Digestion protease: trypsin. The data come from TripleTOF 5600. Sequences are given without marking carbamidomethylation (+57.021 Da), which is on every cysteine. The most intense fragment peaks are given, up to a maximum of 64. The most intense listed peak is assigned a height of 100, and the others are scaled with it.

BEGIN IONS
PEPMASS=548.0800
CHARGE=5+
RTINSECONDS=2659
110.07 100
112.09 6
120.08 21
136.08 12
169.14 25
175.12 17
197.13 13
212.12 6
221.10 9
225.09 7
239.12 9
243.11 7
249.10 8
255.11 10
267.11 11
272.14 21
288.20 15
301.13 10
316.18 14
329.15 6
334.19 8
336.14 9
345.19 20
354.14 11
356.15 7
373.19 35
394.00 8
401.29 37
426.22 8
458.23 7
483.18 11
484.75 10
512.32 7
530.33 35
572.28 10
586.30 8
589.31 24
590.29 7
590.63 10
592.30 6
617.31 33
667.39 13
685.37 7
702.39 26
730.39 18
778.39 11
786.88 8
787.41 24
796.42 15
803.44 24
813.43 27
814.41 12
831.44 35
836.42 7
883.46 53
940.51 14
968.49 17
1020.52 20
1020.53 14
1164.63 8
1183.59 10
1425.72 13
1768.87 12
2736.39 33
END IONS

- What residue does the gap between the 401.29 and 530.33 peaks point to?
  The spacing of 129.04 matches glutamate (E), whose residue mass is 129.04.

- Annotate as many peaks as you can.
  [(110.07, "imm. H"), (112.09, "imm. R-NH3"), (120.08, "imm. F"), (136.08, "imm. Y"), (169.14, "internal-PV-CO"), (175.12, "y1"), (197.13, "internal-PV"), (221.10, "internal-TH-H2O"), (239.12, "internal-TH"), (255.11, "b2-NH3"), (272.14, "b2"), (288.20, "y2"), (301.13, "internal-YH"), (334.19, "internal-HPV"), (345.19, "a3"), (354.14, "internal-HSE"), (356.15, "b3-NH3"), (373.19, "b3"), (401.29, "y3"), (483.18, "internal-SEHE"), (484.75, "b8^2"), (512.32, "y4-H2O"), (530.33, "y4"), (586.30, "internal-PVFNQ"), (589.31, "a5"), (590.29, "y14^3"), (592.30, "y9^2"), (617.31, "b5"), (667.39, "y5"), (730.39, "b6"), (786.88, "y12^2"), (796.42, "y6"), (803.44, "a7"), (813.43, "b7-H2O"), (814.41, "b7-NH3"), (831.44, "b7"), (836.42, "y13^2"), (883.46, "y7"), (940.51, "a8"), (968.49, "b8"), (1020.52, "y8"), (1164.63, "b10"), (1183.59, "y9"), (1425.72, "b12"), (1768.87, "y14")]

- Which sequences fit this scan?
  RDTPFLTHPVFNQYHSEHELLR (almost certain, 99%)

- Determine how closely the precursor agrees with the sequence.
  Calc. m/z 548.0786, error +2.5 ppm.

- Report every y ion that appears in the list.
  y1, y2, y3, y4, y5, y6, y7, y8, y9, y12, y13 and y14.

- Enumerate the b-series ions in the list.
  b2, b3, b5, b6, b7, b8, b10 and b12.